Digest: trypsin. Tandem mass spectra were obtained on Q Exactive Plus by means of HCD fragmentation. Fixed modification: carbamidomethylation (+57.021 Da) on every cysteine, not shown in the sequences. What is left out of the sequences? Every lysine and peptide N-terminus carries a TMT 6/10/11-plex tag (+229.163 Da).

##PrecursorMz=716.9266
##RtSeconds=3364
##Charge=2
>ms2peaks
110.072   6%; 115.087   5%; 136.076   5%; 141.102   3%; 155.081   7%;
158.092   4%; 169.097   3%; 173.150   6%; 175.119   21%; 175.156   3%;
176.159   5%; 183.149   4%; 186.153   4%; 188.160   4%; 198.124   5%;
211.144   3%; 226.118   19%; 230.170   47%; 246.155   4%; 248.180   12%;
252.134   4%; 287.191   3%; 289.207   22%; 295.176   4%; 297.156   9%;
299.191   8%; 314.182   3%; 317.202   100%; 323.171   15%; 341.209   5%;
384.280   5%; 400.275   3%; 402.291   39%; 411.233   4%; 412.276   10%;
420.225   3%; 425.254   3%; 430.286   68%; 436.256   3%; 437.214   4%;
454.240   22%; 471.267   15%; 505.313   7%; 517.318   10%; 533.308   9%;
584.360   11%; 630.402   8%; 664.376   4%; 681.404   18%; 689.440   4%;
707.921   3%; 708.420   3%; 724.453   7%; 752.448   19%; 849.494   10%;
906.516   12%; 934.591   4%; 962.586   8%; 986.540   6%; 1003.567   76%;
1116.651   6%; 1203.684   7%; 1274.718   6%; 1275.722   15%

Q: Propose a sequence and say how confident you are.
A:
1) SLPGPAPLPQAR (prob. 0.99)

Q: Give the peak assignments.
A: 141.102 = int. PA-CO | 155.081 = int. PG | 158.092 = y1-NH3 | 169.097 = int. PA | 175.119 = y1 | 183.149 = int. LP-CO | 198.124 = int. PQ-CO | 211.144 = int. LP | 226.118 = int. PQ | 230.170 = tag ion | 246.155 = y2 | 252.134 = int. PGP | 289.207 = a1 | 297.156 = int. PQA | 317.202 = b1 | 323.171 = int. PGPA | 341.209 = y6++ | 402.291 = a2 | 412.276 = b2-H2O | 420.225 = int. PGPAP | 425.254 = y8++ | 430.286 = b2 | 436.256 = int. PLPQ | 454.240 = y4-NH3 | 471.267 = y4 | 533.308 = int. PGPAPL | 584.360 = b4 | 664.376 = y6-NH3 | 707.921 = parent-H2O++ | 708.420 = parent-NH3++ | 724.453 = a6 | 752.448 = b6 | 906.516 = y9 | 934.591 = a8 | 962.586 = b8 | 986.540 = y10-NH3 | 1003.567 = y10 | 1116.651 = y11